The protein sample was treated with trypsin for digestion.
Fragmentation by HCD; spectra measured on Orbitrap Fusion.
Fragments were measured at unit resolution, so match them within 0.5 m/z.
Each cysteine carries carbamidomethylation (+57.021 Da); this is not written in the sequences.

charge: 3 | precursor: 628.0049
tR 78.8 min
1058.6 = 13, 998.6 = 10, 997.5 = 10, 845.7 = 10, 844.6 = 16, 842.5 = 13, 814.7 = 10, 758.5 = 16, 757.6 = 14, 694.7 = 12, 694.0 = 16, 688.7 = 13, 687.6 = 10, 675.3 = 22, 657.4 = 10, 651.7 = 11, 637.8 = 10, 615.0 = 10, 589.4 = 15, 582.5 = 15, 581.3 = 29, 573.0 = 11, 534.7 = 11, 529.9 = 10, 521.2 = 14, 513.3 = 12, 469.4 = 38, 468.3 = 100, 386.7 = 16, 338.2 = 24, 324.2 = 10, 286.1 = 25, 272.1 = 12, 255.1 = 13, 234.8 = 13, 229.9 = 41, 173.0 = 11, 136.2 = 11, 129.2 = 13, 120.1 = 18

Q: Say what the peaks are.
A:
468.3 → y4
469.4 → y4 M+1
581.3 → y5
286.1 → b2
338.2 → b5^2
675.3 → b5
120.1 → imm. F
386.7 → b6^2
582.5 → y5 M+1
255.1 → y2-17
234.8 → y4^2
272.1 → y2
694.7 → y6
651.7 → b11^2
997.5 → y9

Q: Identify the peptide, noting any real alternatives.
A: ERQNFPIGDMLIPVPR [99%]

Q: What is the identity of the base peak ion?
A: m/z 468.3 represents y4, namely the last 4 residues (PVPR), charge 1+.

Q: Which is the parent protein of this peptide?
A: Fumarylacetoacetate hydrolase family protein (KEC54_12160, A0AAX3WP01), residues 190 to 205 (not unique: other genes encoding it, 2).

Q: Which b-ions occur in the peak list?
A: b2, b5, b6 and b11.

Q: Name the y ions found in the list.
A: y2, y4, y5, y6 and y9.